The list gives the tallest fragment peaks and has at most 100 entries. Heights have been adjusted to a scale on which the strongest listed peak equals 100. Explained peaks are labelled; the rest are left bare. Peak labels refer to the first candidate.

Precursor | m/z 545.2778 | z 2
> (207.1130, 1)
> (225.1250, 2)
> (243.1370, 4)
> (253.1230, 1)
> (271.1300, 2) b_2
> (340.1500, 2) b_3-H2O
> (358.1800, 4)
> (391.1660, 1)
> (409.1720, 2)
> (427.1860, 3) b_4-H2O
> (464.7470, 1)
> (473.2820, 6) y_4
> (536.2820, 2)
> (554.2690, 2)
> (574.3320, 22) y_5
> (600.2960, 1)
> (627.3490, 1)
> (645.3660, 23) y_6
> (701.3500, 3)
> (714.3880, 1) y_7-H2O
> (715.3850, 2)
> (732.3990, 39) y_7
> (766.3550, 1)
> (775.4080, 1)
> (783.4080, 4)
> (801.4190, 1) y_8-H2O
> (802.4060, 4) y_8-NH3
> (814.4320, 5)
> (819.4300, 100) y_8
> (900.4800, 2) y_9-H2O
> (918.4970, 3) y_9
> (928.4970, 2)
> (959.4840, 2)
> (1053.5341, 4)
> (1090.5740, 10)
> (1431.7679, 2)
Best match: (ac)-EVSSATNALR
Confidence in the match: 85%
Elemental formula: C44H76N14O18 | Theoretical neutral mass: 1088.5462 Da | Error: -4.7 ppm | Explained intensity: 78% | Bond coverage: 6 of 9 | Neutral mass: 1088.541 Da | Residues whose order the peaks leave open: N7-R10

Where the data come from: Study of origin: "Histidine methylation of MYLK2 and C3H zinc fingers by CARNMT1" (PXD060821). Organisms in this study: Caenorhabditis elegans and Homo sapiens. Sample conditions: strain: Flp-In T-REx 293 (HEK293-derived). Protease used: trypsin. MS/MS acquired on timsTOF Pro.